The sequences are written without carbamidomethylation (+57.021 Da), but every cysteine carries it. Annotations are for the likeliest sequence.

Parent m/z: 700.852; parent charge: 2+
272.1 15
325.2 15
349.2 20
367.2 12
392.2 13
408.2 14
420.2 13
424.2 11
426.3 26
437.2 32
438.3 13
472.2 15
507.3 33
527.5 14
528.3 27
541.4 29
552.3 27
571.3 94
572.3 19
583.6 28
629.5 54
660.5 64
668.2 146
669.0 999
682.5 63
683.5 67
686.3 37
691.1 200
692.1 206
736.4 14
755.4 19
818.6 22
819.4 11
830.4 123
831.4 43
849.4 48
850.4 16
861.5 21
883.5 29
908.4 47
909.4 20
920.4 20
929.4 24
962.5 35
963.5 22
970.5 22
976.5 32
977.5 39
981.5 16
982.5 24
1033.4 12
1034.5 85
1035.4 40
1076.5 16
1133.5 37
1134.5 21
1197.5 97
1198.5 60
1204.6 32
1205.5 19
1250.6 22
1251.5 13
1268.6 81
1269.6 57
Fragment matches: 325.2 y3, 349.2 b3-18, 424.2 b4, 472.2 y4, 552.3 b6, 571.3 y5, 572.3 y5+i, 668.2 y6-18, 686.3 y6, 692.1 parent-18(2+), 830.4 b8, 849.4 y7, 850.4 y7+i, 929.4 b9, 977.5 y9, 1034.5 y10, 1035.4 y10+i, 1076.5 b10, 1197.5 y11, 1198.5 y11+i, 1268.6 y12, 1269.6 y12+i
Proposed peptide: K[Label:2H(4)]AYGGAYDVM[Oxidation]SSK[Label:2H(4)]
How sure: very strong
Theoretical neutral mass: 1399.6893 Da
Cleavages seen: 9 of 12
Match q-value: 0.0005
Order not shown by the fragments: G5-A6, S11-K13

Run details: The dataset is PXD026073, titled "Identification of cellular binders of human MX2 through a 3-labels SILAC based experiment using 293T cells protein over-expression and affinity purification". The sample material stems from Homo sapiens. Proteins were cut into peptides with trypsin. MS used: LTQ Orbitrap Velos. Fragments were measured at unit resolution, so match them within 0.5 m/z.